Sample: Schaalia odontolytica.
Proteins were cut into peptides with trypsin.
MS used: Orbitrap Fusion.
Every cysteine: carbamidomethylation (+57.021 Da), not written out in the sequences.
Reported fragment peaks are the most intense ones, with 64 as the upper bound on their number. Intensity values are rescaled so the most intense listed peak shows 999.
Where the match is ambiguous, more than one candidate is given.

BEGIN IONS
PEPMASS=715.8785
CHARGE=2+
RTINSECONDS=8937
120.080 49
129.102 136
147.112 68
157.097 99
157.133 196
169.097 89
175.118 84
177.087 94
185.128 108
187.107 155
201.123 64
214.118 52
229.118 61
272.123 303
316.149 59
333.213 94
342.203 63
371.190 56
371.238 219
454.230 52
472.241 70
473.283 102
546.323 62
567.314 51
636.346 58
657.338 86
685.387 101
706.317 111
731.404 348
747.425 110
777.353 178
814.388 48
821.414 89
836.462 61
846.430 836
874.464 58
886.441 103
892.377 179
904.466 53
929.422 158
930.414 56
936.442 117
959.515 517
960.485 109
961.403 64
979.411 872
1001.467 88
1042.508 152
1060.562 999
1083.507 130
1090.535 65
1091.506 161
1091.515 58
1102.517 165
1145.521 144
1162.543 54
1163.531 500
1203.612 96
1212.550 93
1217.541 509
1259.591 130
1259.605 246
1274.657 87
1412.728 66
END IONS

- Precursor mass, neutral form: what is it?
  1429.742 Da. Working: subtract the proton mass 1.00728 from the m/z, then multiply by 2.

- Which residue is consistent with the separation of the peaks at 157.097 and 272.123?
  Gap 115.026: aspartate (D), residue mass 115.027.

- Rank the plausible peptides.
  GVDVTIDGQNVSVK - secure

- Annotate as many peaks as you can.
  1060.562  y10+
846.430  y8+
959.515  y9+
731.404  y7+
272.123  b3+
129.102  a2+
157.097  b2+
333.213  y3+
1274.657  y12+
472.241  b5+
147.112  y1+
546.323  y5+
316.149  DVT internal
371.190  b4+
454.230  b5-H2O+
567.314  b6-H2O+